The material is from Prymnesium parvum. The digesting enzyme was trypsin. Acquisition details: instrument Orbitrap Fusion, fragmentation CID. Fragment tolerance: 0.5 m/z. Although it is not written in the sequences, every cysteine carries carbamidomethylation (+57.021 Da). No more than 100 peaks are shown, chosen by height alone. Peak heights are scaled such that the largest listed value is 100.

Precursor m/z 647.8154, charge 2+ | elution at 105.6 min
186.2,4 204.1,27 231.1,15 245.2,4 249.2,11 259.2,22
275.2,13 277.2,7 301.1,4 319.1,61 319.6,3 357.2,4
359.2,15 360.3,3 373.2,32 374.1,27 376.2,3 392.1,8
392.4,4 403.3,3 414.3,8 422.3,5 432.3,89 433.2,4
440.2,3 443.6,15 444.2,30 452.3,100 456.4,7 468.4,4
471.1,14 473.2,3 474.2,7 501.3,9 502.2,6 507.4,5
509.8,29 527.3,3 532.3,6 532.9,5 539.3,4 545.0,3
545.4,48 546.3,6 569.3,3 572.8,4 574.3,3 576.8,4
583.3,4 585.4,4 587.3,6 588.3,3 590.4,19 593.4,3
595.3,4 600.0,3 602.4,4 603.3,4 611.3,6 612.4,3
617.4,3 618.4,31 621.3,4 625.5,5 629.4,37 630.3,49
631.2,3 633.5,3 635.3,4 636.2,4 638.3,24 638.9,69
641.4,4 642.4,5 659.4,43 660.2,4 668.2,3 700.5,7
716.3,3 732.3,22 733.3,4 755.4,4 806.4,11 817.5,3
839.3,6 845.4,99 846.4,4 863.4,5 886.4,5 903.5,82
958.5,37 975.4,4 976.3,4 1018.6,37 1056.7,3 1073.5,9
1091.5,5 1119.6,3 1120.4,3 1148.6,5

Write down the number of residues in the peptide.
Its length is 11 residues.

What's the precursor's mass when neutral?
A neutral mass of 1293.616 Da follows from (m/z − 1.00728) × 2.

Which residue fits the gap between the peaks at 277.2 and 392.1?
The interval measures 114.9 and matches aspartate (D), residue mass 115.0.

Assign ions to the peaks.
186.2 y2-H2O+, 204.1 y2+, 249.2 a2+, 259.2 b2-H2O+, 277.2 b2+, 301.1 y3-H2O+, 319.1 y3+, 392.1 b3+, 414.3 y4-H2O+, 432.3 y4+, 433.2 y4+ isotope, 452.3 y8++, 471.1 b4-H2O+, 509.8 y9++, 545.4 y5+, 546.3 y5+ isotope, 618.4 b5-H2O+, 638.9 parent-H2O++, 641.4 y6-H2O+, 642.4 y6-NH3+, 659.4 y6+, 732.3 b6-H2O+, 806.4 y7+, 845.4 b7-H2O+, 863.4 b7+, 903.5 y8+, 958.5 b8-H2O+, 1018.6 y9+, 1073.5 b9-H2O+, 1091.5 b9+

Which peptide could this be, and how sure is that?
EFDPFNLLDGK, very strong, 99%

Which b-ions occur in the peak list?
b2, b3, b7 and b9.

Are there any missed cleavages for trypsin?
No missed sites.